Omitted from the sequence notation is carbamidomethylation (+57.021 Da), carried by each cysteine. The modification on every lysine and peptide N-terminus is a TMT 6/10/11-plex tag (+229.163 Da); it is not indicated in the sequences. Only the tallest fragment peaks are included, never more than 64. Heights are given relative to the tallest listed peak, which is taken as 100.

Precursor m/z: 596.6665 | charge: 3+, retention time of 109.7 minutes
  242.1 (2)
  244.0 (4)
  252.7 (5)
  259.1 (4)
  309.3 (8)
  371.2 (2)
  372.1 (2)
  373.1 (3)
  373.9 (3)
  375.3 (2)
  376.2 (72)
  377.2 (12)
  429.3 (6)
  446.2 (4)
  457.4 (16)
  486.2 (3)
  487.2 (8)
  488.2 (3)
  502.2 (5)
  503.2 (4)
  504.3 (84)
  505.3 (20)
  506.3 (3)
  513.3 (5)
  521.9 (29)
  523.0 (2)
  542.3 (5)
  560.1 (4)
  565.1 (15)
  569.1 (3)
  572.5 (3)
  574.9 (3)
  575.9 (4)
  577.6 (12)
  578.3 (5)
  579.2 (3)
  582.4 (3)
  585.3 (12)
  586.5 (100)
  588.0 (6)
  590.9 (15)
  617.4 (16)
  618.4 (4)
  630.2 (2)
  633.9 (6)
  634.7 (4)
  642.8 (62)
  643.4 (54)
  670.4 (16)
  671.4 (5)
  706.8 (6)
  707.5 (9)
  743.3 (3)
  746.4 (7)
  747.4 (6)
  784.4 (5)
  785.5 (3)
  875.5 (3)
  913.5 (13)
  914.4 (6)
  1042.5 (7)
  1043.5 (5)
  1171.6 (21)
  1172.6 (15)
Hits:
1) AQLQNEEELQK (confidence 99%)
Modified residues: only the fixed ones | Error: -3.0 ppm | Share of listed intensity explained: 70% | Backbone bonds with an ion: 9 of 10 | Order not shown by the fragments: A1-Q2
Ion assignments:
  242.1 (2) unassigned
  244.0 (4) unassigned
  252.7 (5) unassigned
  259.1 (4) unassigned
  309.3 (8) unassigned
  371.2 (2) unassigned
  372.1 (2) unassigned
  373.1 (3) unassigned
  373.9 (3) unassigned
  375.3 (2) unassigned
  376.2 (72) y1
  377.2 (12) y1 M+1
  429.3 (6) b2
  446.2 (4) unassigned
  457.4 (16) b6²⁺
  486.2 (3) unassigned
  487.2 (8) unassigned
  488.2 (3) unassigned
  502.2 (5) unassigned
  503.2 (4) unassigned
  504.3 (84) y2
  505.3 (20) y2 M+1
  506.3 (3) unassigned
  513.3 (5) unassigned
  521.9 (29) b7²⁺
  523.0 (2) unassigned
  542.3 (5) b3
  560.1 (4) unassigned
  565.1 (15) unassigned
  569.1 (3) unassigned
  572.5 (3) unassigned
  574.9 (3) unassigned
  575.9 (4) unassigned
  577.6 (12) unassigned
  578.3 (5) unassigned
  579.2 (3) unassigned
  582.4 (3) unassigned
  585.3 (12) unassigned
  586.5 (100) b8²⁺
  588.0 (6) unassigned
  590.9 (15) prec-H2O³⁺
  617.4 (16) y3
  618.4 (4) y3 M+1
  630.2 (2) unassigned
  633.9 (6) unassigned
  634.7 (4) unassigned
  642.8 (62) b9²⁺
  643.4 (54) unassigned
  670.4 (16) b4
  671.4 (5) unassigned
  706.8 (6) b10²⁺
  707.5 (9) unassigned
  743.3 (3) unassigned
  746.4 (7) y4
  747.4 (6) unassigned
  784.4 (5) b5
  785.5 (3) b5 M+1
  875.5 (3) y5
  913.5 (13) b6
  914.4 (6) b6 M+1
  1042.5 (7) b7
  1043.5 (5) b7 M+1
  1171.6 (21) b8
  1172.6 (15) b8 M+1

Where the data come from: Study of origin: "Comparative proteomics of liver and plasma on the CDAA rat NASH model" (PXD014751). The sample was prepared from Rattus norvegicus. The enzyme used for digestion was trypsin. Which instrument and fragmentation? Orbitrap Fusion Lumos and CID. MS2 resolution: low (0.5 m/z tolerance).